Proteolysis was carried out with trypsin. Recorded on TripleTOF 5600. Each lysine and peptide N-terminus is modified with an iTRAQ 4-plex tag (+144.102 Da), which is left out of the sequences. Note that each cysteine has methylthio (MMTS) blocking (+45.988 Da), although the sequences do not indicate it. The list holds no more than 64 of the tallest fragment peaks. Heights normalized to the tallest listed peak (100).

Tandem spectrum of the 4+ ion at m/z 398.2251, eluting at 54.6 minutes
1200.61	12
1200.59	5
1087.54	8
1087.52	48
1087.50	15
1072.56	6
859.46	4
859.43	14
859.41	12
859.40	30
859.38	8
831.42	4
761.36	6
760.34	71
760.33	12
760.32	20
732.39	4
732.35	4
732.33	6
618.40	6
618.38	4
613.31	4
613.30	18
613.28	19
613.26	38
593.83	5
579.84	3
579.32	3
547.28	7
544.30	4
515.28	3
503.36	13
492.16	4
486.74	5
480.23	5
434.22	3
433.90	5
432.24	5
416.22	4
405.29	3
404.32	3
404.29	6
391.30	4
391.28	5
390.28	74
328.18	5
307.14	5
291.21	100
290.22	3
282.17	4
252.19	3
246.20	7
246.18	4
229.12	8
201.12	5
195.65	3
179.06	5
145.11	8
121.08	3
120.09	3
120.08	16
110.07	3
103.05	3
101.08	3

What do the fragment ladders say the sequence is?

The precursor sits at m/z 398.2251 with charge 4+, so the neutral mass is 1588.871 Da.

y series, reading in from the C-terminus, initial value water plus a proton (19.018):
y1 291.21: +272.19 = K(+144.10)
y2 390.28: +99.07 = V
y3 503.36: +113.08 = L/I
y4 618.40: +115.04 = D
Taking the last y ion from MH+ leaves 971.48 = a stretch that the mass alone does not identify

b series (read from the N-terminus; start 1.007, a proton):
b1 282.17: +281.16 = H with the terminal +144.10
b(n) 613.26: +331.09 = a stretch that the mass alone does not identify
b(n) 760.34: +147.08 = F
b(n) 859.40: +99.06 = V
b(n) 1087.52: +228.12 = a gap that fits D + L/I, or E + V (order open)
b(n) 1200.61: +113.09 = L/I
From the final b ion to the full peptide (MH+, water subtracted): 371.26 = a gap that fits K(+144.10) + V (order open)

The complement of y 618.40 lies 113.09 from b 859.40: L/I

Reading, N- to C-terminus: H[gap 331.09]FVLDLVK (unresolved stretches are given as masses). Any L could be I.

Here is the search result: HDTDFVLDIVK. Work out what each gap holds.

DTD weighs 331.102, for the gap of 331.09.
Its calculated mass is 1588.870 Da, and the precursor gives 1588.871.

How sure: 99%
Ion assignments:
- 291.21: y1
- 390.28: y2
- 760.34: b5
- 1087.52: b8
- 613.26: b4
- 859.40: b6
- 503.36: y3
- 1200.61: b9
- 229.12: internal-LD
- 618.40: y4
- 486.74: b7 2+
- 307.14: b4 2+
- 328.18: internal-VLD
- 480.23: b3-H2O
- 282.17: b1
- 110.07: imm(H)
- 195.65: y2 2+
- 252.19: y3 2+